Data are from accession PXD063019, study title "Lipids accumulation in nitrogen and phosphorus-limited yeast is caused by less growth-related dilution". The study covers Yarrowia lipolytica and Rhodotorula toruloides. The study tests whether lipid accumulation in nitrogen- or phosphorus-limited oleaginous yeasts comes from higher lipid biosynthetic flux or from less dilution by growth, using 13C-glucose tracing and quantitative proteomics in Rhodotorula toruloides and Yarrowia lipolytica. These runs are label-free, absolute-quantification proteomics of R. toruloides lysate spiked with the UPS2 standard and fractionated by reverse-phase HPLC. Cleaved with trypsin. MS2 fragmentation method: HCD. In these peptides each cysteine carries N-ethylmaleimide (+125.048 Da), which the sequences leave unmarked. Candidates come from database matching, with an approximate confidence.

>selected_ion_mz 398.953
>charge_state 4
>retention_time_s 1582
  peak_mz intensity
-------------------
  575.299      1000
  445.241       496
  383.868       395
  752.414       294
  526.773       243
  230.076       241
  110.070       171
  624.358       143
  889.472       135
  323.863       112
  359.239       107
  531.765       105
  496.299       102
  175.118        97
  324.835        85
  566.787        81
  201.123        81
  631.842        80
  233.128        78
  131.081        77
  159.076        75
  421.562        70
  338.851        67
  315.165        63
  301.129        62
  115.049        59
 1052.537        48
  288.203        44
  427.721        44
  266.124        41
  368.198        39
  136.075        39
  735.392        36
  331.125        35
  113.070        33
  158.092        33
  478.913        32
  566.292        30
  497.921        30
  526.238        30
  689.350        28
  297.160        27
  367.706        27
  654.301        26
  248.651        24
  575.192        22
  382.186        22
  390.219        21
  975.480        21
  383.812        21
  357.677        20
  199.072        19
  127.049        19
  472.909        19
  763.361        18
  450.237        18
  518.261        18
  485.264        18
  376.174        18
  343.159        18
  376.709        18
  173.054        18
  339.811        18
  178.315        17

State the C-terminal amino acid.
R = arginine.

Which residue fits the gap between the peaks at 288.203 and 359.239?
Gap 71.036: alanine (A), residue mass 71.037.

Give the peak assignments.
[(175.118, "y(1) +R"), (288.203, "y(2) +L"), (359.239, "y(3) +A"), (496.299, "y(4) +H"), (248.651, "y(4)++"), (624.358, "y(5) +Q"), (752.414, "y(6) +Q"), (376.709, "y(6)++"), (889.472, "y(7) +H"), (445.241, "y(7)++"), (297.160, "y(7)+++"), (1052.537, "y(8) +Y"), (526.773, "y(8)++"), (575.299, "y(9)++ +P"), (383.868, "y(9)+++"), (631.842, "y(10)++ +L"), (421.562, "y(10)+++"), (689.350, "y(11)++ +D"), (478.913, "y(12)+++ +G"), (497.921, "y(13)+++ +G"), (159.076, "b(2) +TG"), (331.125, "b(4) +GD"), (158.092, "y(1)-NH3"), (735.392, "y(6)-NH3"), (368.198, "y(6)-NH3++"), (518.261, "y(8)-NH3++"), (566.787, "y(9)-NH3++"), (131.081, "a(2)"), (115.049, "int(GG)"), (173.054, "int(GD)"), (230.076, "int(GGD)"), (266.124, "int(HQ)"), (301.129, "int(YH)"), (343.159, "int(GGDL)"), (526.238, "int(PYHQ)"), (654.301, "int(PYHQQ)"), (110.070, "imm H"), (136.075, "imm Y")]

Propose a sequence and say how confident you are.
TGGDLPYHQQHALR
Estimated probability: 99%

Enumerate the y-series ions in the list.
y1, y2, y3, y4, y5, y6, y7, y8, y9, y10, y11, y12 and y13.